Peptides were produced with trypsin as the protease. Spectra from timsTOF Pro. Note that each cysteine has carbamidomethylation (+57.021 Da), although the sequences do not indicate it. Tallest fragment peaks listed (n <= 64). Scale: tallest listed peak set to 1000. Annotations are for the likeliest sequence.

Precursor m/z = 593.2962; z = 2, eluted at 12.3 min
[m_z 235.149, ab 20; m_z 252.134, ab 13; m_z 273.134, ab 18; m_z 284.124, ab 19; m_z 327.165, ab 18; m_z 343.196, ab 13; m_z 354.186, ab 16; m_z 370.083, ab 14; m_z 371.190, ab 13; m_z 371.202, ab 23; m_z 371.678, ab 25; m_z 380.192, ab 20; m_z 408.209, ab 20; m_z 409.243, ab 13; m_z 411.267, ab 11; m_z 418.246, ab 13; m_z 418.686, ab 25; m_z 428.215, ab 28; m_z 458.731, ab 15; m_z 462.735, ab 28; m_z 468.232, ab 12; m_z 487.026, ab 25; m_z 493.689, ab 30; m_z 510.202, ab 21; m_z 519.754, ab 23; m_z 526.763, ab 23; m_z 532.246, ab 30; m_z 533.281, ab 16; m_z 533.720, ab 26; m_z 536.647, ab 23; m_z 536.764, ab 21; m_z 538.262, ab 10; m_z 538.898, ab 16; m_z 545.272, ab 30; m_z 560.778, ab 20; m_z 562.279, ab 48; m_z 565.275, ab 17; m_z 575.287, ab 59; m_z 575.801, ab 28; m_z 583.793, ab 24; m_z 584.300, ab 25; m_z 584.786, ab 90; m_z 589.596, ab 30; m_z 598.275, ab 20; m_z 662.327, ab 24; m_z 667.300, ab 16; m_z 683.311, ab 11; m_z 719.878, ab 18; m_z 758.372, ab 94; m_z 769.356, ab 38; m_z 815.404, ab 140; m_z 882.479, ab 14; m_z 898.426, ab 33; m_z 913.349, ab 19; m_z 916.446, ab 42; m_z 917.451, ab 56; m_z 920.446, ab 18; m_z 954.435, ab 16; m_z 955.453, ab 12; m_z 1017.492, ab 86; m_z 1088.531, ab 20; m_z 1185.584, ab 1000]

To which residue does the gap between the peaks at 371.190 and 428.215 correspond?
Measured gap 57.025 versus residue mass 57.021: a match to glycine (G).

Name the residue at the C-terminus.
It is arginine (R).

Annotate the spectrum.
418.246 = y4, 758.372 = y7 +PQD, 815.404 = y8 +G, 408.209 = y8^2, 916.446 = y9 +T, 458.731 = y9^2, 1017.492 = y10 +T, 1088.531 = y11 +A, 371.190 = b4, 428.215 = b5 +G, 954.435 = b10, 898.426 = y9-H2O, 252.134 = b3-H2O, 343.196 = a4, 584.300 = precursor-H2O^2, 584.786 = precursor-NH3^2, 1185.584 = precursor

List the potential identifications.
PATTGPQDVSGR - confident, 99%

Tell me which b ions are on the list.
b4, b5 and b10.

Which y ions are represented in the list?
y4, y7, y8, y9, y10 and y11.

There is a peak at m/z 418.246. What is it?
m/z 418.246 is labelled y4, which refers to the last 4 residues (VSGR), charge 1+.

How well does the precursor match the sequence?
Calculated m/z 593.2966 implies an error of -0.6 ppm.